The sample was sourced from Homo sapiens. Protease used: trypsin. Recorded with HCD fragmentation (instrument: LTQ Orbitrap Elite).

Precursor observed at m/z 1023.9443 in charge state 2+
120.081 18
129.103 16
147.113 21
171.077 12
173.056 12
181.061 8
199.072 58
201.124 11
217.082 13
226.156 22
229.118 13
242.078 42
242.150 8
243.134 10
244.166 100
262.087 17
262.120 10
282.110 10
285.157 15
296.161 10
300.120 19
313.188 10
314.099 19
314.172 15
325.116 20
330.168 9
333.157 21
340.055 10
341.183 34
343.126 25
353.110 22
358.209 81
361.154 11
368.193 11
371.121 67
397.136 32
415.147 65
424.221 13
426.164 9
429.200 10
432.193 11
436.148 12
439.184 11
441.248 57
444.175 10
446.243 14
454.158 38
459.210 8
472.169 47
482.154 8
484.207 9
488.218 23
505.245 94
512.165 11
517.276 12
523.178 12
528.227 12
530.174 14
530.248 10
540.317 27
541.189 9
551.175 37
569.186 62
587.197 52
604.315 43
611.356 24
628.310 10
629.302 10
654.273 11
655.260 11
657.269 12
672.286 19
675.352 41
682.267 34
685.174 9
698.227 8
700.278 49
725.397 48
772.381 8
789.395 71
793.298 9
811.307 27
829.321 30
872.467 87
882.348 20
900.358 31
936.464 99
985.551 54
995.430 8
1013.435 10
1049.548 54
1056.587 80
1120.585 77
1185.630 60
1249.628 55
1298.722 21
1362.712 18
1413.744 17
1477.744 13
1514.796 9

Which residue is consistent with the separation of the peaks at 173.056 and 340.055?
gap=166.999; residue=serine (S) with phosphorylation; residue mass=166.998

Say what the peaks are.
y1 147.113 | y2 244.166 | y3 358.209 | y4 505.245 | y5 604.315 | y6 675.352 | y7 789.395 | y8 936.464 | y9 1049.548 | y10 1120.585 | y11 1249.628 | y12 1362.712 | y13 1477.744 | y17++ 995.430 | b2 173.056 | b3 340.055 | b6 685.174 | y1-H2O 129.103 | y2-H2O 226.156 | y3-NH3 341.183 | y4-CH4SO 441.248 | y4-NH3 488.218 | y5-CH4SO 540.317 | y6-CH4SO 611.356 | y7-CH4SO 725.397 | y8-CH4SO 872.467 | y9-CH4SO 985.551 | y10-CH4SO 1056.587 | y11-CH4SO 1185.630 | y12-CH4SO 1298.722 | y13-CH4SO 1413.744 | y14-CH4SO 1514.796 | b3-H3PO4 242.078 | b4-H3PO4 371.121 | b5-H3PO4 472.169 | b6-H3PO4 587.197 | b7-H3PO4 700.278 | b8-H3PO4 829.321 | b9-H3PO4 900.358 | internal TD-H2O 199.072 | internal DL-CO 201.124 | internal TD 217.082 | internal DL 229.118 | internal LE 243.134 | internal M(ox)N 262.087 | internal FN 262.120 | internal NAV 285.157 | internal LEA-H2O 296.161 | internal LEA 314.172 | internal TDL 330.168 | internal FNA 333.157 | internal VM(ox)N 361.154 | internal DLEA 429.200 | internal NAVM(ox) 432.193 | internal ALFN 446.243 | internal ETDL 459.210 | immonium F 120.081

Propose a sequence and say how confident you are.
GDS(ph)ETDLEALFNAVM(ox)NPK - 98%